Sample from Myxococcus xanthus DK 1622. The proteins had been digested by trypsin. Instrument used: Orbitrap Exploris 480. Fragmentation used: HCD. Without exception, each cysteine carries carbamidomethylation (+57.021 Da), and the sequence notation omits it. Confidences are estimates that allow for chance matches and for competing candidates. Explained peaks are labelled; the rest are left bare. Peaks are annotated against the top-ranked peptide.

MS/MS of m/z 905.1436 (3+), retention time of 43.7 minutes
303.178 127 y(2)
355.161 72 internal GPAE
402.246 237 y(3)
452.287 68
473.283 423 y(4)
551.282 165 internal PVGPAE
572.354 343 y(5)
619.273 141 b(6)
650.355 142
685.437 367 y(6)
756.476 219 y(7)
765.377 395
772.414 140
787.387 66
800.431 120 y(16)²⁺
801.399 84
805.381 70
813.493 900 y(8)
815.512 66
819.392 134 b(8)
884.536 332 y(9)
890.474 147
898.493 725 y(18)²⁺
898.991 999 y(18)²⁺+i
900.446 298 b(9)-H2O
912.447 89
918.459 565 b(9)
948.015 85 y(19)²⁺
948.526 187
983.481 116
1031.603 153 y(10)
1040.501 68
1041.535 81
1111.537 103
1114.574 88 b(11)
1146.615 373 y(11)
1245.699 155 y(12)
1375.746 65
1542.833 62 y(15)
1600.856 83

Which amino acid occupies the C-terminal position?
The residue is arginine (R).

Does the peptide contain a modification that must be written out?
Negative.

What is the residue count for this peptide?
Residue count: 27.

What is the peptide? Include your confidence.
* GLFDGESLVPVGPAEVDFAGALVAVQR	99%

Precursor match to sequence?
Calculation gives m/z 905.1447, hence an error of -1.2 ppm.

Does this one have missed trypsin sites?
No site was missed.

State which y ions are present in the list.
y2, y3, y4, y5, y6, y7, y8, y9, y10, y11, y12, y15, y16, y18 and y19.

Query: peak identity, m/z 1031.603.
The peak at m/z 1031.603 is assigned to y(10), which represents the last 10 residues (FAGALVAVQR), charge 1+.